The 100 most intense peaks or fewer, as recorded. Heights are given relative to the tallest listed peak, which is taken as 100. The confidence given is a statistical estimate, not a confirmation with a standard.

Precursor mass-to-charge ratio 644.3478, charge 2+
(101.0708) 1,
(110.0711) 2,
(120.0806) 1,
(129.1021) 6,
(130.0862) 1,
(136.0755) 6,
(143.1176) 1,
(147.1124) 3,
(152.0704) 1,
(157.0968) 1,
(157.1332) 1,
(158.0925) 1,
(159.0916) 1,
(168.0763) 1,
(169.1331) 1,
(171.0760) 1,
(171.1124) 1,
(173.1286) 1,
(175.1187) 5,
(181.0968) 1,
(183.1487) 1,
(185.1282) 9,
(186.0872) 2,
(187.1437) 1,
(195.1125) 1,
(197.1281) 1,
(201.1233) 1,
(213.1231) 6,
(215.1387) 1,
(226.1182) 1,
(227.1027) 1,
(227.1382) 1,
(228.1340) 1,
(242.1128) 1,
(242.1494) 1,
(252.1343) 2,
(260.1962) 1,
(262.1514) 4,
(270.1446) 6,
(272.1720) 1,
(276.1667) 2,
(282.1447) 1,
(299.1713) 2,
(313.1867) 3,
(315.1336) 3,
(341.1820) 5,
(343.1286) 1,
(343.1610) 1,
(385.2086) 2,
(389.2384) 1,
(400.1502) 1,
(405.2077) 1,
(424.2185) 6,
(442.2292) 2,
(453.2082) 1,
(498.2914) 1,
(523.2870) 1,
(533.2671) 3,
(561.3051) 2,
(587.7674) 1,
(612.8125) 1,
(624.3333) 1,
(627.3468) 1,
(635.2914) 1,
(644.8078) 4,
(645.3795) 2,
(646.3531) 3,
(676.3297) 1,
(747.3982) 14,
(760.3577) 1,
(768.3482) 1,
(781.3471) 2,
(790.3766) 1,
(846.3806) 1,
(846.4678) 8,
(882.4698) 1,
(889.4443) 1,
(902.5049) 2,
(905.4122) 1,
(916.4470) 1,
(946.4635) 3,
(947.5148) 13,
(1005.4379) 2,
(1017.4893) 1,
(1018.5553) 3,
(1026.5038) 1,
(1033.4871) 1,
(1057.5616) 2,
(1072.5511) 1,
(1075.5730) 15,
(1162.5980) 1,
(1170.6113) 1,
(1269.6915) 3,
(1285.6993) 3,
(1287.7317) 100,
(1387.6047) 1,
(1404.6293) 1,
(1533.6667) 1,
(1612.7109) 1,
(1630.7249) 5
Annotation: [(1075.5730, "y10"), (747.3982, "y6"), (947.5148, "y8"), (185.1282, "a2"), (846.4678, "y7"), (213.1231, "b2"), (270.1446, "b3"), (424.2185, "b5-H2O"), (341.1820, "b4"), (175.1187, "y1"), (646.3531, "y5"), (533.2671, "y4"), (1018.5553, "y9"), (313.1867, "a4"), (252.1343, "b3-H2O"), (442.2292, "b5"), (1057.5616, "y10-H2O"), (276.1667, "y2"), (101.0708, "imm Q"), (523.2870, "b6-H2O"), (1162.5980, "y11"), (405.2077, "y3"), (158.0925, "y1-NH3"), (624.3333, "b7-H2O"), (195.1125, "b2-H2O"), (242.1494, "a3")]
Call: (+26.02)-VSGATVTIQETR
Posterior probability: 85%
Mods: an acetaldehyde adduct on the N-terminus
Error: -1.5 ppm
Matched intensity: 36%
Cleavages seen: 11 of 11

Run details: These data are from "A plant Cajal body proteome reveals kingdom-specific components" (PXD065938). Taxonomy: Nicotiana benthamiana. Recorded for this sample: material: leaf nuclear fractions and isolated Cajal bodies; extract: fluorescence-activated sorted nuclei and particles, crosslink reversed; method: label-free, Orbitrap Exploris 480, top20 HCD; pooled peak list. Digest: trypsin. Charge deconvolution was applied to those fragments whose charge was readable.